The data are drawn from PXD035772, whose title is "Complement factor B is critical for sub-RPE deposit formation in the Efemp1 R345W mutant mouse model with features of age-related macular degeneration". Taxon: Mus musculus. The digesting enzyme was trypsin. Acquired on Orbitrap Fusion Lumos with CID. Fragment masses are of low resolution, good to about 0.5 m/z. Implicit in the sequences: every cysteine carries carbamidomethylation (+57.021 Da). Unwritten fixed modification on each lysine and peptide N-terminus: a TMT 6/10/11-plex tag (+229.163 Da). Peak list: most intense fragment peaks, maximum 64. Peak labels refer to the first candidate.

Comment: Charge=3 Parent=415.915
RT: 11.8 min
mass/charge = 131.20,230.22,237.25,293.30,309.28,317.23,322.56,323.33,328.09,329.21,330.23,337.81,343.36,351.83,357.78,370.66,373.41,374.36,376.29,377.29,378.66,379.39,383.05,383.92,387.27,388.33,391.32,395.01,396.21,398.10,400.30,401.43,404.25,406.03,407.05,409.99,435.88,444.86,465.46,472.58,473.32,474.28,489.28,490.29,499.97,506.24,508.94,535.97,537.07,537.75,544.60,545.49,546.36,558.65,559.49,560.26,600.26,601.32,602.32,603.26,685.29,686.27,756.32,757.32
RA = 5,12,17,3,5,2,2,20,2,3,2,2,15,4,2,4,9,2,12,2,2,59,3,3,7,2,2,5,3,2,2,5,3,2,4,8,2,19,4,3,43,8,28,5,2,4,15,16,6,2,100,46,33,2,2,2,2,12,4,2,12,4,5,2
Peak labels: y1 +K (376.29) | y2 +I (489.28) | b5^2+ (379.39) | y3-NH3 (601.32) | precursor-H2O^3+ (409.99) | y2 M+1 (490.29) | y3-NH3 M+1 (602.32)
Hits: {"M[Oxidation]PPGEIK": "more likely than not", "RSADNPK": "less likely"}
Another sequence also explains some of the peaks.
Precursor neutral mass: 1244.723 Da